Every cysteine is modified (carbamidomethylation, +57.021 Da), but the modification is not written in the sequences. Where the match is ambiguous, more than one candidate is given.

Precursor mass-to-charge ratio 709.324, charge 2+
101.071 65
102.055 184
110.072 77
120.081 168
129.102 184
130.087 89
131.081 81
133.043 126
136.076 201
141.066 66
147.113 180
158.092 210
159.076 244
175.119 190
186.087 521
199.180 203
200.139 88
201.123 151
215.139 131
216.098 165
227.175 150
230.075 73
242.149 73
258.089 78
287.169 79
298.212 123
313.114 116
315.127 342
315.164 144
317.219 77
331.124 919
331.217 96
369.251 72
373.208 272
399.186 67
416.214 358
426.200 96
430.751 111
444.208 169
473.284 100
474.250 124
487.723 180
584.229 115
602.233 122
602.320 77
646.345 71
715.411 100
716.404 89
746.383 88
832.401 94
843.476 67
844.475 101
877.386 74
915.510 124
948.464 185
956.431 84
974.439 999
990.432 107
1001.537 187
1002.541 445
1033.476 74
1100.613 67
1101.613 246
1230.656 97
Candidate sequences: {"TGGDIPCGWTPEK": "very high, 99%"}
Intensity explained: 44%
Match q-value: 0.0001
Protein match: Peroxiredoxin 1 (GL50803_0016076, A8BYC4)
Fragment assignments: 102.055 -> immonium E, 129.102 -> y1-H2O+, 130.087 -> y1-NH3+, 131.081 -> a2+, 133.043 -> immonium C(cam), 141.066 -> b2-H2O+, 147.113 -> y1+, 159.076 -> b2+, 216.098 -> b3+, 230.075 -> internal GGD, 313.114 -> b4-H2O+, 331.124 -> b4+, 373.208 -> y3+, 416.214 -> a5+, 426.200 -> b5-H2O+, 444.208 -> b5+, 474.250 -> y4+, 487.723 -> y8++, 877.386 -> y7+, 956.431 -> y8-H2O+, 974.439 -> y8+

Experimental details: The sample was obtained from Giardia lamblia ATCC 50803. Proteins were digested with trypsin. Peptides were fragmented with HCD and the spectra were recorded on Q Exactive Plus.